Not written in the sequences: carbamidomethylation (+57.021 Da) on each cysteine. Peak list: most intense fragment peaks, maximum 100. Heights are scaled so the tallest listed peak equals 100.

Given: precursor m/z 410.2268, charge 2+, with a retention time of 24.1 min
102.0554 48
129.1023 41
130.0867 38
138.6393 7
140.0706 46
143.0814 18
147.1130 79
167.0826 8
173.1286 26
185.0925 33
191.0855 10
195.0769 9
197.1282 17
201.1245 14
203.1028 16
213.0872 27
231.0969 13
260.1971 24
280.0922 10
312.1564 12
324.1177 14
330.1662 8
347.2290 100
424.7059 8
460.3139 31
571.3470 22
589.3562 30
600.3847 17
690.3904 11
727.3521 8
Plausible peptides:
- ETEISLK (99%)
Modifications: none
Molecular formula: C35H62N8O14
Calculated monoisotopic mass: 818.4385 Da
Bond coverage: 5 of 6
Order not shown by the fragments: E1-T2
What each peak is: y3 (347.23), y1 (147.11), a1 (102.06), y1-H2O (129.10), y1-NH3 (130.09), y4 (460.31), y5 (589.36), b2-H2O (213.09), internal-IS-CO (173.13), y2 (260.20), y5-H2O (571.35), a2 (203.10), internal-IS (201.12), b2 (231.10), internal-EIS-H2O (312.16), internal-EIS (330.17)

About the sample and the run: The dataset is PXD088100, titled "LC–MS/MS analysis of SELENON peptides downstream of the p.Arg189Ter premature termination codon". Species of origin: Homo sapiens. Experimental condition: strain: HEK293; material: cultured cells; genotype: expressing SELENON R189* nonsense variant (FLAG-tagged); treatment: sodium selenite; dose: 1 µM; extract: whole-cell lysate, gel-separated. The digesting enzyme was trypsin. Mass spectrometer: Q Exactive. Fragmentation method: HCD.